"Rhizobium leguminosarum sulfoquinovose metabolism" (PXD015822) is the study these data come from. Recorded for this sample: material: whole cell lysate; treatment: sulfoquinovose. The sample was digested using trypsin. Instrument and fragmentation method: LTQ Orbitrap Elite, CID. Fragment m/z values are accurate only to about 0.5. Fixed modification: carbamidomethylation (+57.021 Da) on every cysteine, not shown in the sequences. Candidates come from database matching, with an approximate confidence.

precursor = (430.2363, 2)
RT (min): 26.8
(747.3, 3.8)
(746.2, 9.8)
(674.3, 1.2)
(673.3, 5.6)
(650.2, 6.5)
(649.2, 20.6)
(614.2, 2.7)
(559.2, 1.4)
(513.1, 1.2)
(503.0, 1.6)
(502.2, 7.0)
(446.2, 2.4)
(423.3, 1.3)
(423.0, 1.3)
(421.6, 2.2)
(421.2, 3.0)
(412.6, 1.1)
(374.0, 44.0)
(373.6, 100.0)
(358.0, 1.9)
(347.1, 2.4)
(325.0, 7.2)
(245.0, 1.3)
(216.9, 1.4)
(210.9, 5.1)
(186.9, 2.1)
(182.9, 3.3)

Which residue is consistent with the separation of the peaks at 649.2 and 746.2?
The match is proline (P): gap 97.0, residue mass 97.1.

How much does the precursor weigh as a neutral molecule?
The m/z less the proton mass (1.00728), all multiplied by 2, is 858.458 Da.

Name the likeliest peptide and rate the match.
* IPFGSNPK: 90%
* IPFPETR: 10%
Different peptides fit this precursor.

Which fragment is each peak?
y6: 649.2
y6^2+: 325.0
y7: 746.2
y7^2+: 373.6
b2: 210.9
a2: 182.9
parent-18^2+: 421.2
y6 isotope: 650.2
y7 isotope: 747.3

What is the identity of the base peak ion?
The annotation at m/z 373.6 is y7^2+, which stands for the last 7 residues (PFGSNPK), charge 2+.

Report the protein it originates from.
Glutamine synthetase (glnA, P09826, Rhizobium leguminosarum), residues 346 to 353; the same sequence is also encoded elsewhere (other genes: 1).